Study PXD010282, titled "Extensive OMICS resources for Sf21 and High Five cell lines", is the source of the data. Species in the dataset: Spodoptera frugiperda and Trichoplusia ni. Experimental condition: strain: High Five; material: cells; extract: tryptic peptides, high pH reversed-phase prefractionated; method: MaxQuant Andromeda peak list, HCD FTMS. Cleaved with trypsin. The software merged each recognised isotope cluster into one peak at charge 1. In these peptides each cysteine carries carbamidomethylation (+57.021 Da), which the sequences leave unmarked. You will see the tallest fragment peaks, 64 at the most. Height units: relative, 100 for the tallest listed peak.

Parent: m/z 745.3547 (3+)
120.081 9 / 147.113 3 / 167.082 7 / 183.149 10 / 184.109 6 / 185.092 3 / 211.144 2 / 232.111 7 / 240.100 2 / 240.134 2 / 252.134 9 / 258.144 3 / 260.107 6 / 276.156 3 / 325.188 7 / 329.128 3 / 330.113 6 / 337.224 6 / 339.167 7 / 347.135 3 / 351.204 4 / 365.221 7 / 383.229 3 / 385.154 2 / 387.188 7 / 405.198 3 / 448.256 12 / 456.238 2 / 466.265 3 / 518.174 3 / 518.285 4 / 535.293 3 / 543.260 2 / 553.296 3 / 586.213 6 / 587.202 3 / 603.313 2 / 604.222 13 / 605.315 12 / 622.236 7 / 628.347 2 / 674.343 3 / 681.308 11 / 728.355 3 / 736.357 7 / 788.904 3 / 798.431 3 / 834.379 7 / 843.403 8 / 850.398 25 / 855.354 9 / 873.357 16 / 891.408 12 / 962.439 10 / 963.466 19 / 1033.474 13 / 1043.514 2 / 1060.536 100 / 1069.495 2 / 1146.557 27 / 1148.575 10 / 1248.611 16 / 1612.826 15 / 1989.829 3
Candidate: QMSMGSPPGLTSPLNMSIEEK - 0.99
Formula: C93H156N24O33S3 | Calculated monoisotopic mass: 2233.0429 Da | Precursor mass error: -0.3 ppm | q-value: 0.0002 | Observed mass: 2233.042 Da | Order not shown by the fragments: Q1-M2, M4-S6, P7-G9, T11-S12
Annotated peaks: 147.113 (y1), 167.082 (internal SP-H2O), 183.149 (internal PL-CO), 185.092 (internal SP), 211.144 (internal PL), 232.111 (a2), 252.134 (internal PPG), 258.144 (y2-H2O), 260.107 (b2), 276.156 (y2), 325.188 (internal PLN), 329.128 (b3-H2O), 330.113 (b3-NH3), 339.167 (internal GSPP), 347.135 (b3), 365.221 (internal PPGL), 387.188 (y3-H2O), 405.198 (y3), 466.265 (internal PPGLT), 518.174 (b5-NH3), 518.285 (y4), 543.260 (internal PLNMS), 553.296 (internal PPGLTS), 604.222 (b6-H2O), 605.315 (y5), 622.236 (b6), 736.357 (y6), 850.398 (y7), 855.354 (b9-H2O), 873.357 (b9), 963.466 (y8), 1043.514 (y9-NH3), 1060.536 (y9), 1069.495 (b11-H2O), 1248.611 (y11), 1612.826 (y15)